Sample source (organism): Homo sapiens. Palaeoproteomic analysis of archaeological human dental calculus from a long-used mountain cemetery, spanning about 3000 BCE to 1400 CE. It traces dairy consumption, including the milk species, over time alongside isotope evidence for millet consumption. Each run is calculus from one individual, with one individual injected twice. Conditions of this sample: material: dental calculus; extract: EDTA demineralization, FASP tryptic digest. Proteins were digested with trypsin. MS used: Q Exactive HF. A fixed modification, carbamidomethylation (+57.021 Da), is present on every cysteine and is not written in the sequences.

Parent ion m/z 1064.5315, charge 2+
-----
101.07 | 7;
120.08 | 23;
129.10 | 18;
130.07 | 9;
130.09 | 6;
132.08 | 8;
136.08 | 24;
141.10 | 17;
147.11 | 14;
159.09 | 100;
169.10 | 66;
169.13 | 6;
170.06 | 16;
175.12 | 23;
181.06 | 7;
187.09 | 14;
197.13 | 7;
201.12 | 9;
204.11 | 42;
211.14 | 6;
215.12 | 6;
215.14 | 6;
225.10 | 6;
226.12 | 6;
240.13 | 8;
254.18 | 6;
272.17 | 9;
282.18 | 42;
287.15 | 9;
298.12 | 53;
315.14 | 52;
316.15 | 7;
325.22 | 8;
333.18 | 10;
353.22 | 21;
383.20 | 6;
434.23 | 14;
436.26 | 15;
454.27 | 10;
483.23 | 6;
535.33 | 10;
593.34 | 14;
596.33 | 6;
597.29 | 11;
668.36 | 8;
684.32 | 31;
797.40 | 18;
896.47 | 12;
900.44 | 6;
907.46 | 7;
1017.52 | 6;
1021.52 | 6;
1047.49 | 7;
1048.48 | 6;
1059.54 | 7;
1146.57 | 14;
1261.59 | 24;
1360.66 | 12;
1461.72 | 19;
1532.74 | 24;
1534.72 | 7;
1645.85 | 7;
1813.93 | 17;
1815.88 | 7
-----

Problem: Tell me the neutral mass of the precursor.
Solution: 2127.048 Da, where the mass equals 2 times (m/z − 1.00728).

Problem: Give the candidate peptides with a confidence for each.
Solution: WQPAIATVDSYVISYTGEK
Confidence: 99%

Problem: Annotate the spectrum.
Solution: 147.11 (y1), 333.18 (y3), 434.23 (y4), 597.29 (y5), 684.32 (y6), 797.40 (y7), 896.47 (y8), 1059.54 (y9), 1146.57 (y10), 1261.59 (y11), 1360.66 (y12), 1461.72 (y13), 1532.74 (y14), 1645.85 (y15), 1813.93 (y17), 907.46 (y17++), 315.14 (b2), 483.23 (b4), 596.33 (b5), 129.10 (y1-H2O), 130.09 (y1-NH3), 316.15 (y3-NH3), 298.12 (b2-NH3), 287.15 (a2), 141.10 (int. PA-CO), 169.10 (int. PA), 201.12 (int. TV), 226.12 (int. QP), 282.18 (int. PAI), 353.22 (int. PAIA), 454.27 (int. PAIAT), 101.07 (imm(Q)), 136.08 (imm(Y)), 159.09 (imm(W))

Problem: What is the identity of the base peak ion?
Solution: The peak at m/z 159.09 is assigned to imm(W), which represents the immonium ion of tryptophan.

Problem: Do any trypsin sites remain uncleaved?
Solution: None were missed.

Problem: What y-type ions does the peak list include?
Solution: y1, y3, y4, y5, y6, y7, y8, y9, y10, y11, y12, y13, y14, y15 and y17.

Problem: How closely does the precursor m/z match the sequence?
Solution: Error in ppm: -1.9 (calculated m/z 1064.5335).